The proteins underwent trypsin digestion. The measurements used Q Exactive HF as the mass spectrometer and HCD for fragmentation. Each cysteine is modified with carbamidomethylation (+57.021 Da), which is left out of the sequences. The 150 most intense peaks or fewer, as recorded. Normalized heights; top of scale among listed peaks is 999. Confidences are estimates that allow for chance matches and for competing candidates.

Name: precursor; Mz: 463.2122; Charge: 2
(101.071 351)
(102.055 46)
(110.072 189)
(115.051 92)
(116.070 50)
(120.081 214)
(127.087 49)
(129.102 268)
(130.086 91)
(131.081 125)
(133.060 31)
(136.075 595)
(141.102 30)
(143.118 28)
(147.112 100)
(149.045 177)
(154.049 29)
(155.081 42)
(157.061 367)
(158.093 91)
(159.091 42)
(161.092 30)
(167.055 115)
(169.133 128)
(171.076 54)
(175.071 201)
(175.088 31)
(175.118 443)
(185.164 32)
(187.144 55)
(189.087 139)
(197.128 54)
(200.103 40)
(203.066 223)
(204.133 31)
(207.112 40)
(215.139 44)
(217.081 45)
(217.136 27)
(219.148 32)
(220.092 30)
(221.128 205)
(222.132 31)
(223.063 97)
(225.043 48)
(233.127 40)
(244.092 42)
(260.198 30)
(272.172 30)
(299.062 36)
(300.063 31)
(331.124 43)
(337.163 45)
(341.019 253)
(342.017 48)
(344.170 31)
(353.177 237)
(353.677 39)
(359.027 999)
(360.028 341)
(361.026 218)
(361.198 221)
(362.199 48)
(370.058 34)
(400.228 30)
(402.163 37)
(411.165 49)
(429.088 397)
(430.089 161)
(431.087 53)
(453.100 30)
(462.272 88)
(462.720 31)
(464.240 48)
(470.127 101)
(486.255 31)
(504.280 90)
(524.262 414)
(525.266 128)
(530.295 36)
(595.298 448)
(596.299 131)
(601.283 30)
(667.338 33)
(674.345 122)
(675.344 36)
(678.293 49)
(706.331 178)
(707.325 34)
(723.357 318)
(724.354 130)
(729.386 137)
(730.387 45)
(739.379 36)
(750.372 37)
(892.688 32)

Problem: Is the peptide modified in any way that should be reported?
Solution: No, none.

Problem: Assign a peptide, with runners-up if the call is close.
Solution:
- SDQAYWR (0.99)

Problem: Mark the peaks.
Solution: 101.071 [imm(Q)], 136.075 [imm(Y)], 158.093 [y1-NH3], 159.091 [imm(W)], 175.071 [a2], 175.118 [y1], 203.066 [b2], 331.124 [b3], 344.170 [y2-NH3], 361.198 [y2], 362.199 [y2 isotope], 402.163 [b4], 524.262 [y3], 525.266 [y3 isotope], 595.298 [y4], 596.299 [y4 isotope], 706.331 [y5-NH3], 723.357 [y5]

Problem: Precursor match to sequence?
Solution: The expected m/z is 463.2118, making the error +0.9 ppm.